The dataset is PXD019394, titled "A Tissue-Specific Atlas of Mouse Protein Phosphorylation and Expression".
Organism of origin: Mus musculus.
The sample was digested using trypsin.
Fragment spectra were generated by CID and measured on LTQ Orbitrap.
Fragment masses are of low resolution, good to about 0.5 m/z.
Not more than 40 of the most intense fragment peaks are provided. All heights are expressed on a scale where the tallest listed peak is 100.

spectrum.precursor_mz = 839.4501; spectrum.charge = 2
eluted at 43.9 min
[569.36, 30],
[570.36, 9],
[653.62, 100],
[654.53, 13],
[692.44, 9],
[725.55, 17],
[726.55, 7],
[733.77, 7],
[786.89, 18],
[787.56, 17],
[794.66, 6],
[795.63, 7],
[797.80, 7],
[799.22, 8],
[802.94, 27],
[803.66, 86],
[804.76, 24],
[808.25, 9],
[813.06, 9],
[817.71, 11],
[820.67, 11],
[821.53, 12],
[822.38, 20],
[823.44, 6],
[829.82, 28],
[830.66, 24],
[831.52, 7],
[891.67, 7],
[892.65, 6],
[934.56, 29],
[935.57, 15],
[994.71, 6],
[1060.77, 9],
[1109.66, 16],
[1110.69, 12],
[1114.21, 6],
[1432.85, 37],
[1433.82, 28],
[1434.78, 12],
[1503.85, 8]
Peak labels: 569.36 is y5; 725.55 is y6; 653.62 is y11^2; 803.66 is y14^2; 1109.66 is b10; 1432.85 is b13; 1503.85 is b14; 934.56 is y8-NH3; 570.36 is y5 M+1; 726.55 is y6 M+1; 1110.69 is b10 M+1; 1433.82 is b13 M+1
Candidates, best first:
- AVSDLLQPERPPEAR: highly likely, 90%
PTMs: none
Molecular formula: C72H120N22O24
Theoretical neutral mass: 1676.8846 Da
Cleavages seen: 6 of 14
Protein match: Tuberin (Tsc2, Q61037)
Protein positions: 84-98